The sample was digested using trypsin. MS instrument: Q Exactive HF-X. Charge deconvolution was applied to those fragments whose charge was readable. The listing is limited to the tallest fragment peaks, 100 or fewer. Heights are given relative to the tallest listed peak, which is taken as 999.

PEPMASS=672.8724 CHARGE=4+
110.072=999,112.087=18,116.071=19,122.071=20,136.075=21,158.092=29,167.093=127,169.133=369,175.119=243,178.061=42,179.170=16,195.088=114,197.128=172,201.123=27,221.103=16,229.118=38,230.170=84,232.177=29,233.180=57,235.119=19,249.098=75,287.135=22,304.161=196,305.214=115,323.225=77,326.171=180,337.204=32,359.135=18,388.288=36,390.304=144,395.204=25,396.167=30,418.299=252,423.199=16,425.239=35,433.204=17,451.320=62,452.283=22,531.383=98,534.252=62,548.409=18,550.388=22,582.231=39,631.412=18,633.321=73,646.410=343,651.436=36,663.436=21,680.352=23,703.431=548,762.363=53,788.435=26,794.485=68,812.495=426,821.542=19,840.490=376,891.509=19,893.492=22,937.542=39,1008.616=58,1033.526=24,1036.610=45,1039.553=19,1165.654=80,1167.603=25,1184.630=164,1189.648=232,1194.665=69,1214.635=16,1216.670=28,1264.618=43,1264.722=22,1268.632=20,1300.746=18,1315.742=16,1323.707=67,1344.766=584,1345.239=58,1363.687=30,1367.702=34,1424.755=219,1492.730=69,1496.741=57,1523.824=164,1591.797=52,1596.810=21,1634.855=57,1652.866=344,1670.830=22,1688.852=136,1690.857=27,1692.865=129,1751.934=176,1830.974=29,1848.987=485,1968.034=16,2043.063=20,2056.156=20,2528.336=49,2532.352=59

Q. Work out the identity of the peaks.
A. y1 at 175.119 | y2 at 304.161 | y3 at 433.204 | y4 at 534.252 | y5 at 633.321 | y6 at 762.363 | y7 at 1194.665 | y8 at 1323.707 | y9 at 1424.755 | y10 at 1523.824 | y11 at 1652.866 | y12 at 1751.934 | y13 at 1848.987 | y15 at 2043.063 | b1 at 418.299 | b2 at 531.383 | b3 at 646.410 | b4 at 703.431 | b5 at 840.490 | b6 at 937.542 | b7 at 1036.610 | b8 at 1165.654 | b9 at 1264.722 | b13 at 2056.156 | y1-NH3 at 158.092 | y2-NH3 at 287.135 | y11-H2O at 1634.855 | y13-H2O at 1830.974 | y14-H2O at 1968.034 | a1 at 390.304 | a5 at 812.495 | a7 at 1008.616 | int(GH-CO) at 167.093 | int(PV-CO) at 169.133 | int(GH) at 195.088 | int(PV) at 197.128 | int(VT) at 201.123 | int(ID) at 229.118 | int(HP) at 235.119 | int(PVE) at 326.171 | int(IDGH) at 423.199 | int(PVEV) at 425.239 | H immonium at 110.072 | R-NH3 immonium at 112.087 | intact tag at 305.214

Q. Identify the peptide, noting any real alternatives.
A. (tmtpro)-IIDGHPVEVTEK(tmtpro)EVTEER
How sure: 0.99

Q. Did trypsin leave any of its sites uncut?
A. Yes: after K12 (1 in all).